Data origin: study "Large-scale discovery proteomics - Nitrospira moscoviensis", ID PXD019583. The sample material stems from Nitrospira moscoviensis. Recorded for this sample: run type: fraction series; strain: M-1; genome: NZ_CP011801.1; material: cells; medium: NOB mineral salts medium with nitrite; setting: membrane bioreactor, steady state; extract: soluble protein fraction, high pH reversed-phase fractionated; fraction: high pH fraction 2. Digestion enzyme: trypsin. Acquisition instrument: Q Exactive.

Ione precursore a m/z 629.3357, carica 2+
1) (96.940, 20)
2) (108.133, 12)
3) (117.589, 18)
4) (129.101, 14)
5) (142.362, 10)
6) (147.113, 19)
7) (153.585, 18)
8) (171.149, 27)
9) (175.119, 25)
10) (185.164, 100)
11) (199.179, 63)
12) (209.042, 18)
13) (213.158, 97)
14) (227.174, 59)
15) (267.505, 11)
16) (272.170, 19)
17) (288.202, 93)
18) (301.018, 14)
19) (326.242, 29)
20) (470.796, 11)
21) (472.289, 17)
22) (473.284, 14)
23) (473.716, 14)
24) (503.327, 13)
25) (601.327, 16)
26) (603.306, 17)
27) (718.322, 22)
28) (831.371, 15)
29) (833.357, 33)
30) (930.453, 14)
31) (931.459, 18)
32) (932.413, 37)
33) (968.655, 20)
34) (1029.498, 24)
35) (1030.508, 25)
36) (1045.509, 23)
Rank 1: VLIVDDEADIR - 0.99
Mass error: -3.5 ppm; Intensity explained: 54%; Cleavages seen: 6 of 10; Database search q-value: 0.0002; Measured neutral mass: 1256.657 Da; Residues the ladder does not order: V1-L2, E7-D9
Peak labels:
m/z 175.119: y1
m/z 288.202: y2
m/z 603.306: y5
m/z 833.357: y7
m/z 1045.509: y9
m/z 213.158: b2
m/z 326.242: b3
m/z 185.164: a2
m/z 199.179: int(LI-CO)
m/z 227.174: int(LI)